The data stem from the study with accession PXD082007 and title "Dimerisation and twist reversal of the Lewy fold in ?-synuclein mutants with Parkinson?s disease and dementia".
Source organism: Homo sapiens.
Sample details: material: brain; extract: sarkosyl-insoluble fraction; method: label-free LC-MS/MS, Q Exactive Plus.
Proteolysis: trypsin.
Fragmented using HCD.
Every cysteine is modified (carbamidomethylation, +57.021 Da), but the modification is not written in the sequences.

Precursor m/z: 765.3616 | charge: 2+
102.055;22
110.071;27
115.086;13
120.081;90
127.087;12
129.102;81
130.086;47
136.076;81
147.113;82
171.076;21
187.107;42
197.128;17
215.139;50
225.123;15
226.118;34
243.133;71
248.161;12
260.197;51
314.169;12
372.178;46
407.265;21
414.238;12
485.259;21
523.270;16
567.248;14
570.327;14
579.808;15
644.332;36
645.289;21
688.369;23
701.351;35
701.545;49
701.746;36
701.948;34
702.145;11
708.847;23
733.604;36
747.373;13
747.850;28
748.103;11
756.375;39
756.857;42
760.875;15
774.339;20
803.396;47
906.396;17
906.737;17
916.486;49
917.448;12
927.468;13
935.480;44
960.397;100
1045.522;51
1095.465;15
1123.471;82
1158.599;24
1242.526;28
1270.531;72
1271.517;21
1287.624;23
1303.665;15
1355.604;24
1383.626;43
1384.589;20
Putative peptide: RSNTGEEGEYFLK 99%
Modified residues: none | Chemical formula: C66H100N18O24 | Theoretical neutral mass: 1528.7158 Da | Error: -4.7 ppm | Bonds covered: 6 of 12 | Protein: RNA-binding protein Nova-2 (NOVA2, Q9UNW9) | Position in protein: 24-36 | Precursor neutral mass: 1528.709 Da | Order not fixed by the main ion series: R1-E6, G8-E9
Marked peaks:
147.113,y1+
260.197,y2+
407.265,y3+
570.327,y4+
645.289,b6+
774.339,b7+
960.397,b9+
1123.471,b10+
1270.531,b11+
1383.626,b12+
129.102,y1-H2O+
130.086,y1-NH3+
1355.604,y12-H2O+
1095.465,a10+
756.857,precursor-NH3++
102.055,imm(E)
120.081,imm(F)
136.076,imm(Y)